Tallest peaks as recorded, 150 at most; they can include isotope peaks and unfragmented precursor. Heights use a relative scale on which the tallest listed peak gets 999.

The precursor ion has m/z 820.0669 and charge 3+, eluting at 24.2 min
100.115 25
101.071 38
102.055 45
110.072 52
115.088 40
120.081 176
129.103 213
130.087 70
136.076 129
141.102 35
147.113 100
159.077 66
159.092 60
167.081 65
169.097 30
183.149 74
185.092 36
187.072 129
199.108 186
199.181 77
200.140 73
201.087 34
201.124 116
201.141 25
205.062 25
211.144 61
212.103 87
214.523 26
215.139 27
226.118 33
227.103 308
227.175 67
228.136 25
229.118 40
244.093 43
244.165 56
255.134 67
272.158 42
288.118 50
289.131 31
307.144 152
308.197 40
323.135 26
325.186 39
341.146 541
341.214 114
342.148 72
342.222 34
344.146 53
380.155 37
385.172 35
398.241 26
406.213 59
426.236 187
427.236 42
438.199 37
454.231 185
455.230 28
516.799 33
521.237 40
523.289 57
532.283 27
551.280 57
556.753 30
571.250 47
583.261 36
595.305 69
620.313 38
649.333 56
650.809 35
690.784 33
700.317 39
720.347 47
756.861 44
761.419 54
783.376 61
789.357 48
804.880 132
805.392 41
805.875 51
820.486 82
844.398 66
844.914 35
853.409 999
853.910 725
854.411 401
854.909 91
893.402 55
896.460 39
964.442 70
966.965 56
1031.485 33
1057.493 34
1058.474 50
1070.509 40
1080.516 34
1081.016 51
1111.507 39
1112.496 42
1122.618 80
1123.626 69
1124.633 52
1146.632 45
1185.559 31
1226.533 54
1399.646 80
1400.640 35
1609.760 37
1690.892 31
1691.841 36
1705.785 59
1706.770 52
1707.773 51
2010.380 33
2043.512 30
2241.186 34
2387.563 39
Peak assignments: 147.113 y1+ +K | 307.144 y2+ +C(cam) | 406.213 y3+ +V | 521.237 y4+ +D | 649.333 y5+ +K | 893.402 y7+ +ED | 964.442 y8+ +A | 1111.507 y9+ +F | 1226.533 y10+ +D | 804.880 y14++ | 1705.785 y15+ +P | 853.409 y15++ | 966.965 y17++ +NL | 1031.485 y18++ +E | 720.347 y19+++ +P | 187.072 b2+ +DA | 129.103 y1-H2O+ | 130.087 y1-NH3+ | 289.131 y2-H2O+ | 438.199 y7-H2O++ | 844.398 y15-H2O++ | 159.077 a2+ | 272.158 a3+ | 288.118 int TAD | 308.197 int LPP | 323.135 int PEN-H2O | 325.186 int NLP | 341.146 int PEN | 454.231 int IPEN | 551.280 int PENLP | 595.305 int PPLTAD | 102.055 Imm-E | 120.081 Imm-F | 342.148 int PEN isotope | 455.230 int IPEN isotope | 853.910 y15++ isotope | 854.411 y15++ 2nd isotope | 854.909 y15++ 3rd isotope
Interpretation: DAIPENLPPLTADFAEDKDVC(cam)K
Assignment confidence: 99%
Next best: -
Modifications: carbamidomethylation on C21
Formula: C107H168N26O38S
Calculated monoisotopic mass: 2457.1734 Da
Error: +2.2 ppm
Backbone bonds with an ion: 15 of 21
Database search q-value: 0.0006
Protein: Albumin (ALB, P02769)
Protein's organism: Bos taurus
Residues the ladder does not order: D1-A2, N6-L7, P9-A12, E16-D17

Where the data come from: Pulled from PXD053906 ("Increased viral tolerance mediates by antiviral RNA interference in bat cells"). Source species: Pteropus alecto. Sample conditions: strain: PaKi (bat kidney cell line); material: cell lysate immunoprecipitate; treatment: Sindbis virus (SINV-GFP) infection; dose: MOI 0.5; time: 24 h post infection; extract: J2 anti-dsRNA antibody pull-down. Digestion: trypsin. Instrument = Q Exactive HF; fragmentation = HCD.